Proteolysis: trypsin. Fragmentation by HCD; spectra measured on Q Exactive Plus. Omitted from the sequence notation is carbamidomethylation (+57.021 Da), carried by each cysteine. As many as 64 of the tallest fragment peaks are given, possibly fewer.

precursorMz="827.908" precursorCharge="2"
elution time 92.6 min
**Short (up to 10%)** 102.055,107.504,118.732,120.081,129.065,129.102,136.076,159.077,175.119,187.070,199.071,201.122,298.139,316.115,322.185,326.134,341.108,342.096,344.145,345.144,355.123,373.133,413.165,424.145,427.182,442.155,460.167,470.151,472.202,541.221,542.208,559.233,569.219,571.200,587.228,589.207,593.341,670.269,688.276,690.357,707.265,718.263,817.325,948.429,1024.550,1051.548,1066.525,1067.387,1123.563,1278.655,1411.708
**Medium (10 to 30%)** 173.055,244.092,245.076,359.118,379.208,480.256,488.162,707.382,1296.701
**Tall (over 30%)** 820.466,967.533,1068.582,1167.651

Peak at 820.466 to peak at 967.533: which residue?
The residue matching the gap of 147.067 is phenylalanine (F), residue mass 147.068.

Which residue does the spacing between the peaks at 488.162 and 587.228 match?
A gap of 99.066 fits valine (V), residue mass 99.068.

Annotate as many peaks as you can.
175.119 is y1 +R | 322.185 is y2 +F | 379.208 is y3 +G | 480.256 is y4 +T | 593.341 is y5 +I | 707.382 is y6 +N | 820.466 is y7 +L | 967.533 is y8 +F | 1068.582 is y9 +T | 1167.651 is y10 +V | 1296.701 is y11 +E | 1411.708 is y12 +D | 173.055 is b2 +DG | 244.092 is b3 +A | 359.118 is b4 +D | 488.162 is b5 +E | 587.228 is b6 +V | 688.276 is b7 +T | 948.429 is b9 +FL | 690.357 is y6-NH3 | 1051.548 is y9-NH3 | 341.108 is b4-H2O | 470.151 is b5-H2O | 569.219 is b6-H2O | 670.269 is b7-H2O | 460.167 is a5 | 559.233 is a6 | 129.065 is internal GA | 159.077 is internal TG | 187.070 is internal AD | 201.122 is internal VT | 245.076 is internal DE | 316.115 is internal ADE | 326.134 is internal DEV-H2O | 344.145 is internal DEV | 373.133 is internal GADE | 102.055 is imm E | 120.081 is imm F

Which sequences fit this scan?
DGADEVTFLNITGFR [secure]